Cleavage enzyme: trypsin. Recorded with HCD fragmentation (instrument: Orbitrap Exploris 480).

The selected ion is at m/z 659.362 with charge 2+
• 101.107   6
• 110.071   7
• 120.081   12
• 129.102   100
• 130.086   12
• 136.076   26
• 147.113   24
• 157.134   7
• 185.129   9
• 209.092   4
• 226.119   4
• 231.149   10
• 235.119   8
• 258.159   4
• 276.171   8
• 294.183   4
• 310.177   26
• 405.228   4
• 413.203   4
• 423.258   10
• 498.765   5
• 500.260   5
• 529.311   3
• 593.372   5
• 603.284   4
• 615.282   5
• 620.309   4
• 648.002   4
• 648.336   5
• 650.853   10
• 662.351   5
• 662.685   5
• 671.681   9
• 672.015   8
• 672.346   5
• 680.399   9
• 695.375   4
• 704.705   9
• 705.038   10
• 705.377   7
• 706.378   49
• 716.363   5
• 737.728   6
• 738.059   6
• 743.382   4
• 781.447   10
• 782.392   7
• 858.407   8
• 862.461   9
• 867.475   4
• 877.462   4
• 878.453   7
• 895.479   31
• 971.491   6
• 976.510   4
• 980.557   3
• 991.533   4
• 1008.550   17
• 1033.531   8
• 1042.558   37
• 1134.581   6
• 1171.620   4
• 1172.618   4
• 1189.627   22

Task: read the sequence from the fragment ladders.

The precursor is at m/z 659.362, its charge is 2+, and its neutral mass is 1316.709 Da.

y series, read from the C-terminus, starting from water plus a proton (19.018):
y1 147.113: +128.095 = K
y2 310.177: +163.064 = Y
y3 423.258: +113.081 = L/I
y5 593.372: +170.114 = a gap (could be A + V, or G + L/I, in either order)
y6 680.399: +87.027 = S
y7 781.447: +101.048 = T
y9 1042.558: +261.111 = a gap (could be F + N, in either order)
y10 1189.627: +147.069 = F
Spacing between the final y ion and MH+: 128.09 = K

b-ion series, N-terminus onward, starting at 1.007 (a proton):
b2 276.171: +275.164 = a gap (could be F + K, in either order)
b? 782.392: +506.221 = a gap of unknown composition
b? 1008.550: +226.158 = a mass that would fit L/I + L/I
b? 1171.620: +163.070 = Y
What is left from the last b ion to MH+ less water: 128.09 = K

Given the precursor mass, the b ion at 782.392 and the y ion at 593.372 break bonds that are 57.04 apart: G
Given the precursor mass, the b ion at 782.392 and the y ion at 423.258 break bonds that are 113.07 apart: L/I

Reading, N- to C-terminus: KF[261.111]TSGLLYK (unresolved stretches are given as masses). Each L may be isoleucine.

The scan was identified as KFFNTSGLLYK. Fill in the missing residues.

FN weighs 261.111, for the gap of 261.111.
Peptide mass: 1316.713 Da (calculated).

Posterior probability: 99%
Explained peaks: a1 (101.107) | immonium F (120.081) | y1-H2O (129.102) | y1-NH3 (130.086) | immonium Y (136.076) | y1 (147.113) | b2-H2O (258.159) | b2 (276.171) | y2 (310.177) | b3-H2O (405.228) | y3 (423.258) | y5 (593.372) | precursor-NH3²⁺ (650.853) | y6 (680.399) | y7 (781.447) | b7 (782.392) | b8-H2O (877.462) | a9 (980.557) | b9-NH3 (991.533) | b9 (1008.550) | y9 (1042.558) | b10 (1171.620) | b10 isotope (1172.618) | y10 (1189.627)